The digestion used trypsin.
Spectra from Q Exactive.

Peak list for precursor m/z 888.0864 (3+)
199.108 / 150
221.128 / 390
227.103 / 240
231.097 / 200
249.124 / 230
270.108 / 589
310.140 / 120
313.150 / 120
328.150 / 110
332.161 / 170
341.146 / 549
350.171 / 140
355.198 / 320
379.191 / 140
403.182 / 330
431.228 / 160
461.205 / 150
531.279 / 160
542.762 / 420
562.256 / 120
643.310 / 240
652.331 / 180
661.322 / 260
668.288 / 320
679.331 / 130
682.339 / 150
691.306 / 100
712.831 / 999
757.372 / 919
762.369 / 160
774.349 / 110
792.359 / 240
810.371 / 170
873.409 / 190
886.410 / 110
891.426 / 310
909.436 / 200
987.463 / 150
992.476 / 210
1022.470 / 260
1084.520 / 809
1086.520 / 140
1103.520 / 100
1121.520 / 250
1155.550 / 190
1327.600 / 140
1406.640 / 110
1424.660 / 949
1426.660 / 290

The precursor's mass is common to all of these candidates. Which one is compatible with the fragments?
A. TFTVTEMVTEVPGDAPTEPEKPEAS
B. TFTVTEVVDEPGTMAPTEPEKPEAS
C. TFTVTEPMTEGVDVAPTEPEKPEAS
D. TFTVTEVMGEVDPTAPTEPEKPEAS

Candidate A: TFTVTEMVTEVPGDAPTEPEKPEAS. The number of matched b and y ions is 19 for A, 14 for B, 13 for C and 15 for D.

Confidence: very strong, 99%
Matched peaks: 199.108 -> internal PT, 221.128 -> a2, 227.103 -> internal EP, 231.097 -> internal TE, 249.124 -> b2, 270.108 -> internal PGD, 310.140 -> internal PTE-H2O, 328.150 -> internal PTE, 332.161 -> b3-H2O, 341.146 -> internal PGDA, 350.171 -> b3, 355.198 -> internal PEK, 379.191 -> y7²⁺, 403.182 -> y4, 431.228 -> b4-H2O, 461.205 -> internal VTEM, 531.279 -> y5, 542.762 -> y10²⁺, 652.331 -> internal PEKPEA, 661.322 -> b6-H2O, 679.331 -> b6, 682.339 -> internal PTEPEK, 712.831 -> y14²⁺, 757.372 -> y7, 762.369 -> y15²⁺, 792.359 -> b7-H2O, 810.371 -> b7, 886.410 -> y8, 891.426 -> b8-H2O, 909.436 -> b8, 987.463 -> y9, 992.476 -> y19²⁺, 1084.520 -> y10, 1121.520 -> b10-H2O, 1155.550 -> y11, 1327.600 -> y13, 1406.640 -> y14-H2O, 1424.660 -> y14